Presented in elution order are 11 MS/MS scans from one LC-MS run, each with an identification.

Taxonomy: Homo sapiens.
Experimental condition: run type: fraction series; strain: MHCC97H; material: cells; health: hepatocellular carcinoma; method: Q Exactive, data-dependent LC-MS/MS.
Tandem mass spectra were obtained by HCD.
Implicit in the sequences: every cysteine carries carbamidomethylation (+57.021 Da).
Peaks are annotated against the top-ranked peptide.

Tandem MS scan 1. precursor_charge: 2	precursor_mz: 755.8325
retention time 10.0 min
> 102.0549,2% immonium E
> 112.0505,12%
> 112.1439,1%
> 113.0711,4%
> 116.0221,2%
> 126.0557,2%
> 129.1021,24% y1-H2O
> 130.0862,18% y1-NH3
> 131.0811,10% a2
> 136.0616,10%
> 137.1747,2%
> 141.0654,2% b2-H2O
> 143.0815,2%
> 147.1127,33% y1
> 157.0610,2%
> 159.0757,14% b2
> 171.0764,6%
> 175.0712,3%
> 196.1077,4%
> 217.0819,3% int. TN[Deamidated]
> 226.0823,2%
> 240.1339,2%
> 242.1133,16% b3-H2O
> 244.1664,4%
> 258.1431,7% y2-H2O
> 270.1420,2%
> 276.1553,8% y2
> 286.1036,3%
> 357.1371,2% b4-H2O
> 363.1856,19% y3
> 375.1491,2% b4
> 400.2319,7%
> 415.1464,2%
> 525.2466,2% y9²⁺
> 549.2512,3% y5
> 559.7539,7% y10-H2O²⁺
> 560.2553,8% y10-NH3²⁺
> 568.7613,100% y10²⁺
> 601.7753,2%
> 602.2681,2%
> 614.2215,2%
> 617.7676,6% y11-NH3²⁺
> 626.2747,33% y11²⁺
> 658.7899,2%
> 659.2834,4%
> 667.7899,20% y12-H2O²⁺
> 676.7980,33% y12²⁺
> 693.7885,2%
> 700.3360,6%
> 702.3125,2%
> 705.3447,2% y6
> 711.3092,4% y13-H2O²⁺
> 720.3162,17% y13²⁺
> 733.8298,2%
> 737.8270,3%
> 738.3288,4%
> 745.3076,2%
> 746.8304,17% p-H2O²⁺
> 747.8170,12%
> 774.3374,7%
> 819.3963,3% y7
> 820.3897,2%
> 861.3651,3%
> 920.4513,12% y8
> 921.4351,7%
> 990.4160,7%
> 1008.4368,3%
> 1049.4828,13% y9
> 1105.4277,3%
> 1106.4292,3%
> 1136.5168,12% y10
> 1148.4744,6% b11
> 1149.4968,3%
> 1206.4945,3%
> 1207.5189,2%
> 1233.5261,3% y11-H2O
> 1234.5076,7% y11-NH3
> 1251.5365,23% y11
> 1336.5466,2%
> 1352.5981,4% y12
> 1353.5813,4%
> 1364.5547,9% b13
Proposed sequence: ASTN[Deamidated]SETNRGESEK
Match probability: 99%
Alternative assignments: none found
Mods: deamidation on N4
Molecular formula: C57H95N19O29
Monoisotopic mass: 1509.6543 Da
Explained intensity: 75%
Order taken from the database: G10-E11

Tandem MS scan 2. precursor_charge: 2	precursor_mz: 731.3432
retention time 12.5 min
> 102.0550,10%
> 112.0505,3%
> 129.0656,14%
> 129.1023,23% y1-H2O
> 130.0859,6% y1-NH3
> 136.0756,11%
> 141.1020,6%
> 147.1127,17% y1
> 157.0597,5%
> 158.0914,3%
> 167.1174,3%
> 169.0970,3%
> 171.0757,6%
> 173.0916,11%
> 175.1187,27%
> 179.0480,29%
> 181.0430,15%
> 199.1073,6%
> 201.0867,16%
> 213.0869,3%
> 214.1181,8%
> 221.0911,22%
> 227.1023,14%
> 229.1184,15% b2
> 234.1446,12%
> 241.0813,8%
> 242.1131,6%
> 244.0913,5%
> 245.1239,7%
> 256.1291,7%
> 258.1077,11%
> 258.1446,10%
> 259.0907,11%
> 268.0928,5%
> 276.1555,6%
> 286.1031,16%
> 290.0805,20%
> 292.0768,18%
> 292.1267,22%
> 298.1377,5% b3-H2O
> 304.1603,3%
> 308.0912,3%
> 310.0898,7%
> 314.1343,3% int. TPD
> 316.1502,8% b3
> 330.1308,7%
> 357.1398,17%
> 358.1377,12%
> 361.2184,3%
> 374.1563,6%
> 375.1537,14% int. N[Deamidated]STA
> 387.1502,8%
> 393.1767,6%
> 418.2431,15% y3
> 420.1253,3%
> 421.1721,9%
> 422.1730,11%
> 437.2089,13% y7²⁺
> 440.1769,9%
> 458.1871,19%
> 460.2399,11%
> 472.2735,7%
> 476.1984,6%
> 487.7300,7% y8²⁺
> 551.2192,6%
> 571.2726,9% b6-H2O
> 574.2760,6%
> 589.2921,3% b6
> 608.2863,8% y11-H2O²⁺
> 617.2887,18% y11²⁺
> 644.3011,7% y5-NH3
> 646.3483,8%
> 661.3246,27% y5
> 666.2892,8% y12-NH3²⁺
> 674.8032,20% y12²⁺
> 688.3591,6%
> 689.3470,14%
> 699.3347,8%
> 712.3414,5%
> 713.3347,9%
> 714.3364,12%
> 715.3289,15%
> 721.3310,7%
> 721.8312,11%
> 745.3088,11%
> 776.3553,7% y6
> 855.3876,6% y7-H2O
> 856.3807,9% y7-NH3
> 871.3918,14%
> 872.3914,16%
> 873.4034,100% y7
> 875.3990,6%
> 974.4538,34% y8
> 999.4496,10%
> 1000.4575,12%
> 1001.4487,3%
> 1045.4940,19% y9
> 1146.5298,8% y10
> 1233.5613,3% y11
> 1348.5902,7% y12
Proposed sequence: IN[Deamidated]STATPDQDRDK
Match probability: 99%
Alternative assignments: none found
Mods: deamidation on N2
Molecular formula: C58H96N18O26
Monoisotopic mass: 1460.6743 Da
Explained intensity: 37%
Order taken from the database: Q9-D10, R11-D12

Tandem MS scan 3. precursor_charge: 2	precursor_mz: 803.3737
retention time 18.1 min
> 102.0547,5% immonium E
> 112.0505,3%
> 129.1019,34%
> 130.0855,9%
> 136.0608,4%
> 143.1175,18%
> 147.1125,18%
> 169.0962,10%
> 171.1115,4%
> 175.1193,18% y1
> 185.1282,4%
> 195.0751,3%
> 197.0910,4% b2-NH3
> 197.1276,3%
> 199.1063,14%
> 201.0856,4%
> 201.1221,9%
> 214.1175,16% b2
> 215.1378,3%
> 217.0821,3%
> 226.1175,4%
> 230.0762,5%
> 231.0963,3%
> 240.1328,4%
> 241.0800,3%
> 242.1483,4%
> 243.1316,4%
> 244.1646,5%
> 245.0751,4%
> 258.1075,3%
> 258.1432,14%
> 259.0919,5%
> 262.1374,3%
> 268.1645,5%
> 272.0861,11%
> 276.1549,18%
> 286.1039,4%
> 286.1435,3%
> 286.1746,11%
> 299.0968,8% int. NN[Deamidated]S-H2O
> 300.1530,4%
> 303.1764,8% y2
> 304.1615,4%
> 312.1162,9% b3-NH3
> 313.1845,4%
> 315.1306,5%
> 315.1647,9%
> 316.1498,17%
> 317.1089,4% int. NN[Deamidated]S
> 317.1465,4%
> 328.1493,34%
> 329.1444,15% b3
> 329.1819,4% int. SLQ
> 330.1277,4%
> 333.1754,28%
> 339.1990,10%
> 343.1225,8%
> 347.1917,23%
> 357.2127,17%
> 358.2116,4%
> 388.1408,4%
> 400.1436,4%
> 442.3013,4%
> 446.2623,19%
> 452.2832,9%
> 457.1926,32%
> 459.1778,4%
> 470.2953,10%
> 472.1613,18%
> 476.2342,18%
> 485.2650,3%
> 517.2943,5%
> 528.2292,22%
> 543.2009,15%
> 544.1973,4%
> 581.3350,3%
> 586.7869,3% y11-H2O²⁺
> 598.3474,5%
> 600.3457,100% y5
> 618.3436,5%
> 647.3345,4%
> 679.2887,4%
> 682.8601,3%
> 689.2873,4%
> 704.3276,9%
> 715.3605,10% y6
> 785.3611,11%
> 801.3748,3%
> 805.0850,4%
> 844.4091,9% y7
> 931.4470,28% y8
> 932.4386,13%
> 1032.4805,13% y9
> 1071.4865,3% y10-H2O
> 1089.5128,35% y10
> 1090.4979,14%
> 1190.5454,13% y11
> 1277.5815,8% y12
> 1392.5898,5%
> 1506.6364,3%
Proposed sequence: VNN[Deamidated]STGTSEDPSLQR
Match probability: 98%
Alternative assignments: none found
Mods: deamidation on N3
Molecular formula: C63H104N20O29
Monoisotopic mass: 1604.7278 Da
Explained intensity: 31%
Order taken from the database: V1-N2, P11-L13

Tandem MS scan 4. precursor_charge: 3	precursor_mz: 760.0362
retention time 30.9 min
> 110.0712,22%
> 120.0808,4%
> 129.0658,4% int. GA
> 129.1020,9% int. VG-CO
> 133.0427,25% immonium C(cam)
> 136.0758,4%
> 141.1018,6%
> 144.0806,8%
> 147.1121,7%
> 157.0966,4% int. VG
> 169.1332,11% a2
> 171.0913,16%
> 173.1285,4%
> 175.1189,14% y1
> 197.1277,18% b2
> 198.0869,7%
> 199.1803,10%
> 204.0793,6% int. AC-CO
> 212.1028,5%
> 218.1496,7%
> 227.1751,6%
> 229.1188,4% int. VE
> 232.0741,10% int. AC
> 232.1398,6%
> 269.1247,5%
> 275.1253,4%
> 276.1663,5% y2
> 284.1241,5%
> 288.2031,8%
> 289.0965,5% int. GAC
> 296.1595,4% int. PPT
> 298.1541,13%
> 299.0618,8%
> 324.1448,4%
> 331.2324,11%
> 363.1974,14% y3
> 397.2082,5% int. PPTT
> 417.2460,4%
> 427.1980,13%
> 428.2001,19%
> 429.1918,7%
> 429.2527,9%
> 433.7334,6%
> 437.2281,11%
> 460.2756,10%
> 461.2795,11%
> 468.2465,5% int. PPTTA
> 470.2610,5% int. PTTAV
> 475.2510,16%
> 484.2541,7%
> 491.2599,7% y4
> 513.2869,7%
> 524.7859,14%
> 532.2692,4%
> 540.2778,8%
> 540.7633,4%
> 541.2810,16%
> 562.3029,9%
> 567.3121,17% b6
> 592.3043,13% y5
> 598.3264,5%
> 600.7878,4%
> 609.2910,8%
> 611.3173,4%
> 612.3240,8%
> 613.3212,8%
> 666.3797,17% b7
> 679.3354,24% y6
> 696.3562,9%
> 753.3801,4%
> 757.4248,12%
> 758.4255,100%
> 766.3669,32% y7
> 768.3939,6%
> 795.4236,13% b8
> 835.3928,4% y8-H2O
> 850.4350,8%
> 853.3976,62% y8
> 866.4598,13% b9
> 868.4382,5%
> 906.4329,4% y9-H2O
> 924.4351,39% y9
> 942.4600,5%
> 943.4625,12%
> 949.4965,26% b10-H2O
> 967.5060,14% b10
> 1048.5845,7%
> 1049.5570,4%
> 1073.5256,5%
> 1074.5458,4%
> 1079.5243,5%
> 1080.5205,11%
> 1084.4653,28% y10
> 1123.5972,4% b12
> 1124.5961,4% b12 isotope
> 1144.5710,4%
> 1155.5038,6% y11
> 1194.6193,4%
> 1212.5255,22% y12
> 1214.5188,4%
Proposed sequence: VPPTTAVEATVGACASSSTQSTR
Match probability: 98%
Alternative assignments: none found
Mods: only the fixed ones
Molecular formula: C92H156N28O37S
Monoisotopic mass: 2277.0907 Da
Explained intensity: 46%
Order taken from the database: V1-P2, P3-A6

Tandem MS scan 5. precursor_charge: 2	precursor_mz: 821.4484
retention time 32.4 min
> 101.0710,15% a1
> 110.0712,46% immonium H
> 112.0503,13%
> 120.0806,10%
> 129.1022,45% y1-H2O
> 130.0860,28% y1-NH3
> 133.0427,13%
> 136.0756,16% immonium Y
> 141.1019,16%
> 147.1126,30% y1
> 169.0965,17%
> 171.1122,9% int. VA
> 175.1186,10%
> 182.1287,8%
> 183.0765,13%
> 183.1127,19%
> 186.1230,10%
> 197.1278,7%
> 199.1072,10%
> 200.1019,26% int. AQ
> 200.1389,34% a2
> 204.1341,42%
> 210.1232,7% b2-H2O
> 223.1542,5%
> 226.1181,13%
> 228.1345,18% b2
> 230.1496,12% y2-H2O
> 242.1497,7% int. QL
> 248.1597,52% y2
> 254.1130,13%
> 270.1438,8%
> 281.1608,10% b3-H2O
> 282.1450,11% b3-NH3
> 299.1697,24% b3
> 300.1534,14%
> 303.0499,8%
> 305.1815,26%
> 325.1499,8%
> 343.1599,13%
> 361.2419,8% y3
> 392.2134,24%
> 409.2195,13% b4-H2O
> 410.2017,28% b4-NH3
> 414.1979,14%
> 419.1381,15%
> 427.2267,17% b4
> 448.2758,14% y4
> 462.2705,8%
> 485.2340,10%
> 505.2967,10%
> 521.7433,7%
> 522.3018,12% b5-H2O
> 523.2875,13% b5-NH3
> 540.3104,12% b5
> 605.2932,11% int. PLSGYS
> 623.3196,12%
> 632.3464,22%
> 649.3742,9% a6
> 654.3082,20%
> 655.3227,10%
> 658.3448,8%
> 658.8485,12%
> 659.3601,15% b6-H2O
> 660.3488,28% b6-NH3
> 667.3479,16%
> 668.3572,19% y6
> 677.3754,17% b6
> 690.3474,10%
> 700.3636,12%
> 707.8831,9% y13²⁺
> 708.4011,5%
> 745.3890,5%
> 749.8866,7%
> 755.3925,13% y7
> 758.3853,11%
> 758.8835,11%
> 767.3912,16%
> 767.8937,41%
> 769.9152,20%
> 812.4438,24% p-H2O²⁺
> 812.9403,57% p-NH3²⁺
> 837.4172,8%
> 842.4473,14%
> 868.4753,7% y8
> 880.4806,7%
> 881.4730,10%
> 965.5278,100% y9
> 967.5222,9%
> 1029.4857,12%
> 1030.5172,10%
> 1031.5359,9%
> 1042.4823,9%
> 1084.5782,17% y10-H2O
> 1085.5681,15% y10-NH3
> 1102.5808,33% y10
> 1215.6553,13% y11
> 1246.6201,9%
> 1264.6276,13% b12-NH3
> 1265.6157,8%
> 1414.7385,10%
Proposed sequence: QVAQLHPLSGYSITK
Match probability: 99%
Alternative assignments: none found
Mods: none
Molecular formula: C74H120N20O22
Monoisotopic mass: 1640.8886 Da
Explained intensity: 55%
Order taken from the database: Q1-V2, G10-Y11

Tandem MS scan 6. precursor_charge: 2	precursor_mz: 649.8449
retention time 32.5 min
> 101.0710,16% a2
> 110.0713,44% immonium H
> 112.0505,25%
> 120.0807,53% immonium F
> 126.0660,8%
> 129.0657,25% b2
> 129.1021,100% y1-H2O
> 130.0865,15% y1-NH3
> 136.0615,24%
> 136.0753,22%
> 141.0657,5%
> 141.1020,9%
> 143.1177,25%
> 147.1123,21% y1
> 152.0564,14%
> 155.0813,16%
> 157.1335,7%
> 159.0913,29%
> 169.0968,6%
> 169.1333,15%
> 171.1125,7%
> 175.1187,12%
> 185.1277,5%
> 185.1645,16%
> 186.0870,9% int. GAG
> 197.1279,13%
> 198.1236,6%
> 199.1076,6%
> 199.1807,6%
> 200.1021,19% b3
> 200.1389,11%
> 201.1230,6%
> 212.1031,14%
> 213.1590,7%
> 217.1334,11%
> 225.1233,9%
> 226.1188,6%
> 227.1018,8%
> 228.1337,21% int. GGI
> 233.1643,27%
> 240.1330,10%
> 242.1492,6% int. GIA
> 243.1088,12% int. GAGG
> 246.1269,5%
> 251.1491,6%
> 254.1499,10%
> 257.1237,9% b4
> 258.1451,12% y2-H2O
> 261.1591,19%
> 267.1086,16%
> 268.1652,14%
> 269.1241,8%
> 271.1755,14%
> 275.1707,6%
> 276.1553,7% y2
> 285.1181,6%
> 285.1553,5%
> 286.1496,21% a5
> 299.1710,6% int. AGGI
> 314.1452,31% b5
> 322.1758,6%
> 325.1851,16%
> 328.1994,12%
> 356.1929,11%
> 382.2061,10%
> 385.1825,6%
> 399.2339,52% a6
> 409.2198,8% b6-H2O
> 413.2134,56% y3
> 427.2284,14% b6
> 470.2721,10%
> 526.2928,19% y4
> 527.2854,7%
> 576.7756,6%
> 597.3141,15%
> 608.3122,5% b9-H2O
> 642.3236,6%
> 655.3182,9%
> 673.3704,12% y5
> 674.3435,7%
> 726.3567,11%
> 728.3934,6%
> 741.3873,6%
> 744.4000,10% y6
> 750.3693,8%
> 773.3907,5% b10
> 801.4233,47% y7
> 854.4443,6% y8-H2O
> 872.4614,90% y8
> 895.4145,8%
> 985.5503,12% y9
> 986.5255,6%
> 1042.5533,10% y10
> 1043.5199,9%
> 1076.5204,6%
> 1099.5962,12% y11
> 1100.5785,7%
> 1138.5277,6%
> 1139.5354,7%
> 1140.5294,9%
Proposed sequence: AGAGGIAGAFIHEK
Match probability: 99%
Alternative assignments: none found
Mods: none
Molecular formula: C58H91N17O17
Monoisotopic mass: 1297.6779 Da
Explained intensity: 53%
Order taken from the database: A1-G2

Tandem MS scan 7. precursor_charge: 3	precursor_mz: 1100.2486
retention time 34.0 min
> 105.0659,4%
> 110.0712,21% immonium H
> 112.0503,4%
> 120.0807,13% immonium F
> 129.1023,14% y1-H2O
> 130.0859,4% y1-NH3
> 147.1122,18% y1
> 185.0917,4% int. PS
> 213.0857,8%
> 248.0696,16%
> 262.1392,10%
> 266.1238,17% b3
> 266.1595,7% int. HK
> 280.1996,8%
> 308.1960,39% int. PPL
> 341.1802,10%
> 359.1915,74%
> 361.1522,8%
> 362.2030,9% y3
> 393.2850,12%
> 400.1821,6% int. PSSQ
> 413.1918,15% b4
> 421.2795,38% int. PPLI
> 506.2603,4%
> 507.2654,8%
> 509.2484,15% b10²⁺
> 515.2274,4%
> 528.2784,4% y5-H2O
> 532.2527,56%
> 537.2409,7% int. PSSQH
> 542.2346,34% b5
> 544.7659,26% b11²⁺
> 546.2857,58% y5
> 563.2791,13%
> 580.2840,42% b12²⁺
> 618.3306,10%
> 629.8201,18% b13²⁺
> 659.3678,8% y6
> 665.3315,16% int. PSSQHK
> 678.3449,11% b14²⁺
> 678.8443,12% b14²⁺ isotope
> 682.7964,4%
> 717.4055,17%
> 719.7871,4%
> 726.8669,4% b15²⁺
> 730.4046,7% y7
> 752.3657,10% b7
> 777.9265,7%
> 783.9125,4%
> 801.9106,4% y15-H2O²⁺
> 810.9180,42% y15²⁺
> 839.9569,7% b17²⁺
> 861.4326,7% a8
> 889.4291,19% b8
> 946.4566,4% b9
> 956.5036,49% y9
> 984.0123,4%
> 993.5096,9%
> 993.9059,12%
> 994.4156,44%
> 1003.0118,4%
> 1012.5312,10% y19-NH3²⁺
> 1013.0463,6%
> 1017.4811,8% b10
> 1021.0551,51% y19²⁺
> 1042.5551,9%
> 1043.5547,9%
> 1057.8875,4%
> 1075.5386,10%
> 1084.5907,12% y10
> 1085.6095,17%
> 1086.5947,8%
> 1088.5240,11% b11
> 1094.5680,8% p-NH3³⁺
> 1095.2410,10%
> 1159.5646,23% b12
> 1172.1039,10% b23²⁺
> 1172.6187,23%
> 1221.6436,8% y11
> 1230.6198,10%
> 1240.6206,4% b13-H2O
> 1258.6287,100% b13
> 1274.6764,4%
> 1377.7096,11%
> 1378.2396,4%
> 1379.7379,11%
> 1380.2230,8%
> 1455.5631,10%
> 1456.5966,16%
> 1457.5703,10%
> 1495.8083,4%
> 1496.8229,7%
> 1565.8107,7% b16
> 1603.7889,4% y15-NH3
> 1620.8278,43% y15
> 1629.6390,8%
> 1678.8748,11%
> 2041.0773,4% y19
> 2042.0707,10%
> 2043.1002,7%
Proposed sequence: AGHFEPLHGAAAVPPLIPSSQHKPEALPSNTK
Match probability: 99%
Alternative assignments: none found
Mods: none
Molecular formula: C149H232N42O43
Monoisotopic mass: 3297.7258 Da
Explained intensity: 61%
Order taken from the database: A1-H3, P6-L7, P18-Q21, P24-E25, P28-S29, N30-T31

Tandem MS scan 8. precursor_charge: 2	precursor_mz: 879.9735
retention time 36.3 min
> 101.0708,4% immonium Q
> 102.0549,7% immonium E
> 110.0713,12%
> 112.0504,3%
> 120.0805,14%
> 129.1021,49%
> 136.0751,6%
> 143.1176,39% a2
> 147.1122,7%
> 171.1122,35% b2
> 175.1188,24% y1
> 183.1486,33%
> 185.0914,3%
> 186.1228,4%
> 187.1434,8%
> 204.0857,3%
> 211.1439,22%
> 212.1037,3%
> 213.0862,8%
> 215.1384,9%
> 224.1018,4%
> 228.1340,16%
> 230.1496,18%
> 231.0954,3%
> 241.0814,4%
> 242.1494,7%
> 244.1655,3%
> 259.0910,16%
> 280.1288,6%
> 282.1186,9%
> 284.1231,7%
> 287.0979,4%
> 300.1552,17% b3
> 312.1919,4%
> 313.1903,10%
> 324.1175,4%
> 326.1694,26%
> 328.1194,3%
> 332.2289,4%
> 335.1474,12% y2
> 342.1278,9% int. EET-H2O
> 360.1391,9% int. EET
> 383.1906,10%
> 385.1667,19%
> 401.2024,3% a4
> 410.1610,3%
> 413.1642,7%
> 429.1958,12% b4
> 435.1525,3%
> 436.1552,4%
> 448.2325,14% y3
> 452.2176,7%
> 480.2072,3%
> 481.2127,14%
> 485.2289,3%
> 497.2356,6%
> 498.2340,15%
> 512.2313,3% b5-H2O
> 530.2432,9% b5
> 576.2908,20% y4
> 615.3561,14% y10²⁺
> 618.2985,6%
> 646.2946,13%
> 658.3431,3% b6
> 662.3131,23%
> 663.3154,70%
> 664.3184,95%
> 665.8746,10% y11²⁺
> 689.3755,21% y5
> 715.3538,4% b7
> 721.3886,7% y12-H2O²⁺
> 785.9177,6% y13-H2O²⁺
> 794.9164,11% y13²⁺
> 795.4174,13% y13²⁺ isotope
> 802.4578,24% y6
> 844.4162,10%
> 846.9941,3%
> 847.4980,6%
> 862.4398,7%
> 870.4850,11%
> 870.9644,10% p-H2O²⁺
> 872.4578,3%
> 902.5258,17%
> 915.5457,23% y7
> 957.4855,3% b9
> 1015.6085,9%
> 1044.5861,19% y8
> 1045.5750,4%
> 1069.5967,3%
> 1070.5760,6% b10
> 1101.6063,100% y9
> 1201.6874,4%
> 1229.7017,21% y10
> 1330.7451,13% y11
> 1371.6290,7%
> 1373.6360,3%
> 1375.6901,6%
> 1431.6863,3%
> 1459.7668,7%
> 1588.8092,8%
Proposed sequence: AVEETKGELLLQLCR
Match probability: 99%
Alternative assignments: none found
Mods: only the fixed ones
Molecular formula: C75H131N21O25S
Monoisotopic mass: 1757.9346 Da
Explained intensity: 42%
Order taken from the database: A1-V2

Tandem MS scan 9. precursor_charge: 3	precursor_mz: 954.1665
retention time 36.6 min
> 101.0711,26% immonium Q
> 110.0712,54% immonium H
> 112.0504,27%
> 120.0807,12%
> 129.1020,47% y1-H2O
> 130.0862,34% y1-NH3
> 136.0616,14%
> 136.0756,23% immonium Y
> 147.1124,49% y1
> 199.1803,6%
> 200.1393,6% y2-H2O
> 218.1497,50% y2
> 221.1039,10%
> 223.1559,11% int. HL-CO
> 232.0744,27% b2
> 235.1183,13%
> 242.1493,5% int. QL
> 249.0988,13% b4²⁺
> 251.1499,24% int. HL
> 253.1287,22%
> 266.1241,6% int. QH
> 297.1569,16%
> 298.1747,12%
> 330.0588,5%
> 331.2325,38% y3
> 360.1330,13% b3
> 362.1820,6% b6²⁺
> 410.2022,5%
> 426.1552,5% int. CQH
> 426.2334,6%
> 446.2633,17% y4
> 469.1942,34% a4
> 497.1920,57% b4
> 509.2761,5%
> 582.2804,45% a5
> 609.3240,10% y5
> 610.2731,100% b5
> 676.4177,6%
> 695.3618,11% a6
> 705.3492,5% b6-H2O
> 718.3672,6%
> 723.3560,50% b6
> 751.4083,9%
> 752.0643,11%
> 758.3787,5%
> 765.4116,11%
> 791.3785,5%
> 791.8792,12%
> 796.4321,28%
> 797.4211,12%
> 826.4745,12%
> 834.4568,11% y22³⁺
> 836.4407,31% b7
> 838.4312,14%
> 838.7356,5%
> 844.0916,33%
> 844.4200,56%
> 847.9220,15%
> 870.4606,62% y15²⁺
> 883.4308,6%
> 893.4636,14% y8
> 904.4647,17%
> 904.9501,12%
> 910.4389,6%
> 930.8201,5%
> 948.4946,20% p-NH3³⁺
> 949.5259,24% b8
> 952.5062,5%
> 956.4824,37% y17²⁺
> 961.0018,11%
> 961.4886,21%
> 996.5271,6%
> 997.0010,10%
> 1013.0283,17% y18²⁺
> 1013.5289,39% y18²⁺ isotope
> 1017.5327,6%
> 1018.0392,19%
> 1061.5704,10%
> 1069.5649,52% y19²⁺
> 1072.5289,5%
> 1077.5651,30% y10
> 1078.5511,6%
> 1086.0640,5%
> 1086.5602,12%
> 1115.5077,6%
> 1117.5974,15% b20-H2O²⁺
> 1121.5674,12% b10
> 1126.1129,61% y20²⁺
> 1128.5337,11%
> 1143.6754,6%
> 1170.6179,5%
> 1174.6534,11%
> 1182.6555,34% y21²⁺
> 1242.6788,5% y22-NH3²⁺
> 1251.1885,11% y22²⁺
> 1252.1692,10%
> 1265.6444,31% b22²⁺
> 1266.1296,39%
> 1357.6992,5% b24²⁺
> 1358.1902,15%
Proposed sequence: ACQHLILIGDHQQLRPSANVYDLAK
Match probability: 99%
Alternative assignments: none found
Mods: only the fixed ones
Molecular formula: C125H202N38O37S
Monoisotopic mass: 2859.4814 Da
Explained intensity: 66%
Order taken from the database: A1-C2, G9-D10, H11-R15, P16-S17, A18-V20

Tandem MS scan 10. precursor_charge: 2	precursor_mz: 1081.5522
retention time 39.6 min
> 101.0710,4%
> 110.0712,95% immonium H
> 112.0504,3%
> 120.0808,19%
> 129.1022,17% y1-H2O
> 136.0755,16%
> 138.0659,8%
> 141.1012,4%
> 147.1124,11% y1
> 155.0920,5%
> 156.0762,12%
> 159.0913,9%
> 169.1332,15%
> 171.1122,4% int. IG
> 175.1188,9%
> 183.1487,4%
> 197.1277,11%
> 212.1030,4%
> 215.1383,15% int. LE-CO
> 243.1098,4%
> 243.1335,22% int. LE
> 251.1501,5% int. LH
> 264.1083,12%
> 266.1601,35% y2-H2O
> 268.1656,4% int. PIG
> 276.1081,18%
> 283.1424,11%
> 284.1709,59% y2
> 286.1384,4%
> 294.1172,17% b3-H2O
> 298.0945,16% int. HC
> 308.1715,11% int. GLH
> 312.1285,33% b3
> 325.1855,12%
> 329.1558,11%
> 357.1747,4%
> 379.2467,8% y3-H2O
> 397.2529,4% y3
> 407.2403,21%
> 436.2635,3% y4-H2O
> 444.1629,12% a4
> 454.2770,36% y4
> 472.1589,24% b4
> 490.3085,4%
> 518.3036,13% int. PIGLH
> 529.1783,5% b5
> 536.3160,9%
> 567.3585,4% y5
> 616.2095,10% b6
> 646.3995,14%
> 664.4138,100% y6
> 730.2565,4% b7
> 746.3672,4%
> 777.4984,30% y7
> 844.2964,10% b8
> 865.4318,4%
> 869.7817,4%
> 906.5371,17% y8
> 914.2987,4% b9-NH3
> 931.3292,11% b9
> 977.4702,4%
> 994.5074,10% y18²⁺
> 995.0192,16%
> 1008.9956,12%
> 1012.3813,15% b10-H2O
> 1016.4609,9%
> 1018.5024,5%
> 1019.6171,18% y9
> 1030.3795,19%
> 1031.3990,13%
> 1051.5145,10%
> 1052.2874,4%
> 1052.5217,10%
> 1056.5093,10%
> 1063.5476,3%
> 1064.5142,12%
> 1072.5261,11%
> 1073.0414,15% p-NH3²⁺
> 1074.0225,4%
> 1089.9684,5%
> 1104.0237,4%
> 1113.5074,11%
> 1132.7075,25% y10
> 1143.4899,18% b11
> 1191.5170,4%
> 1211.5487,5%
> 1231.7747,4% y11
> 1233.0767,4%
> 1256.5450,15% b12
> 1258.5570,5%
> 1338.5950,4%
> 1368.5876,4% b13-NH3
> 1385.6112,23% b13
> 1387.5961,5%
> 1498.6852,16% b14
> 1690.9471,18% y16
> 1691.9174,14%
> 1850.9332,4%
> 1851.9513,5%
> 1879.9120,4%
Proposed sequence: SSHCGSNNSVLLELPIGLHK
Match probability: 99%
Alternative assignments: none found
Mods: only the fixed ones
Molecular formula: C92H152N28O30S
Monoisotopic mass: 2161.0950 Da
Explained intensity: 63%
Order taken from the database: none

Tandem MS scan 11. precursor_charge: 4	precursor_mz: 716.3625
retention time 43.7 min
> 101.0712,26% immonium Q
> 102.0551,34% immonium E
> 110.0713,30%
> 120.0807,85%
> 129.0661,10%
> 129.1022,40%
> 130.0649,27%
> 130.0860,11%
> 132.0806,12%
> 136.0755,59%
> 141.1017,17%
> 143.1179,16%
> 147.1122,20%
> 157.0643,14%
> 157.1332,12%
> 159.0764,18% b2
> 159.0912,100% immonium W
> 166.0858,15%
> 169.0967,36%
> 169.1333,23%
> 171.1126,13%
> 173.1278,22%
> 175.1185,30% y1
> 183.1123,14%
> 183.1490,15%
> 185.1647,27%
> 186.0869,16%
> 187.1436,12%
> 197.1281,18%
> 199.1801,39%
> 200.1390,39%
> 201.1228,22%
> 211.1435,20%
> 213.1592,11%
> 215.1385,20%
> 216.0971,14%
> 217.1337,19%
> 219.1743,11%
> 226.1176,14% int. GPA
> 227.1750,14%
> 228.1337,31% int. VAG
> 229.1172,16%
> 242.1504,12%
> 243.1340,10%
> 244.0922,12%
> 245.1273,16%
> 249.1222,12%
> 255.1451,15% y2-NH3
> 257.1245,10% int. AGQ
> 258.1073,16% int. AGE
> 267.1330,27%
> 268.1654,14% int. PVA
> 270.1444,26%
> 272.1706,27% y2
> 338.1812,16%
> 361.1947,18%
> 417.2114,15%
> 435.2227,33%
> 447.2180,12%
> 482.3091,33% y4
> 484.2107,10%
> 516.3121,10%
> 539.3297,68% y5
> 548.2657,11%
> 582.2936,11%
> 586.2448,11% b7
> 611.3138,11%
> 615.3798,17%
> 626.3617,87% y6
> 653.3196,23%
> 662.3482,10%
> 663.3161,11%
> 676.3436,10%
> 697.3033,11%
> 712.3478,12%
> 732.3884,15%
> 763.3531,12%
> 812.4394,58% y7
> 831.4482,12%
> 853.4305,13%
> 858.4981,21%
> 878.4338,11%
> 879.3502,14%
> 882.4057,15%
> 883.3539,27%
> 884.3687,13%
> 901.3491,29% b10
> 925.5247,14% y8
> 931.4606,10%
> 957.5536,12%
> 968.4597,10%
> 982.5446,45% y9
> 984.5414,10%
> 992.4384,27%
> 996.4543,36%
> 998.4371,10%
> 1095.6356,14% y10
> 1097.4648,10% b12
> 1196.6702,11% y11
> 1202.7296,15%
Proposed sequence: ASSDGPAGEEPVAGQEALTLGLWSGPLPR
Match probability: 99%
Alternative assignments: none found
Mods: none
Molecular formula: C125H196N34O43
Monoisotopic mass: 2861.4196 Da
Explained intensity: 33%
Order taken from the database: A1-S2, S3-A7, G8-E10, P11-V12, A13-L18, P26-L27